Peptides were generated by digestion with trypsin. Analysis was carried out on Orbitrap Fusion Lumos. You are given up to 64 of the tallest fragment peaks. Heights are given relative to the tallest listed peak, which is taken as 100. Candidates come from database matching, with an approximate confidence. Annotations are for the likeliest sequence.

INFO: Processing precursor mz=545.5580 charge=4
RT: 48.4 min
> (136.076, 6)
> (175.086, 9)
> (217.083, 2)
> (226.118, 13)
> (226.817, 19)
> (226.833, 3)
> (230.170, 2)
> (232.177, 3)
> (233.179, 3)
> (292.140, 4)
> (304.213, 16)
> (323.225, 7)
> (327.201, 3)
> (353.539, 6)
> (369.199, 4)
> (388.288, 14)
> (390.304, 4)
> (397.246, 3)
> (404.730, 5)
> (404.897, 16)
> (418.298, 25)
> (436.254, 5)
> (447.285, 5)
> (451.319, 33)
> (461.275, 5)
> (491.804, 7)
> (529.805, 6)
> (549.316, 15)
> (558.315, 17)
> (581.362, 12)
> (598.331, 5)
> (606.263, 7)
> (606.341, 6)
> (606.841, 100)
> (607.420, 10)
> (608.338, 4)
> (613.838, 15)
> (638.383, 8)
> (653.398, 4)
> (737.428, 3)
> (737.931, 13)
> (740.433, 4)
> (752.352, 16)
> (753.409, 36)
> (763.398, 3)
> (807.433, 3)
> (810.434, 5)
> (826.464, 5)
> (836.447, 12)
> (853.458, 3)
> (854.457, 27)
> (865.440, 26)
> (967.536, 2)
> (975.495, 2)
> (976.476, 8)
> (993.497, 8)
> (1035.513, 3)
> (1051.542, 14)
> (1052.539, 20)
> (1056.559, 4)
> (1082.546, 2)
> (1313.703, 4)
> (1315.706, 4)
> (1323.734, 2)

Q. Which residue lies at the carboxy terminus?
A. R, that is, arginine.

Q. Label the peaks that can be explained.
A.
- 136.076: Y immonium
- 217.083: internal-DT
- 292.140: internal-PGH
- 304.213: y2++
- 353.539: y6+++
- 390.304: a1
- 397.246: y4++
- 404.897: y8+++
- 418.298: b1
- 461.275: y5++
- 529.805: y6++
- 558.315: y7++
- 581.362: b2
- 598.331: y8-NH3++
- 606.263: internal-PGHQAD
- 606.841: y8++
- 607.420: y2
- 638.383: b3
- 753.409: b4
- 826.464: a5
- 836.447: b5-H2O
- 854.457: b5
- 967.536: b6

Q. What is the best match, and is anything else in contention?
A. [TMTpro]-IYGDTIPGHQADK[TMTpro]R [secure]

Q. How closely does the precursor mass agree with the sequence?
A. theoretical_mz=545.5583; error=-0.6 ppm.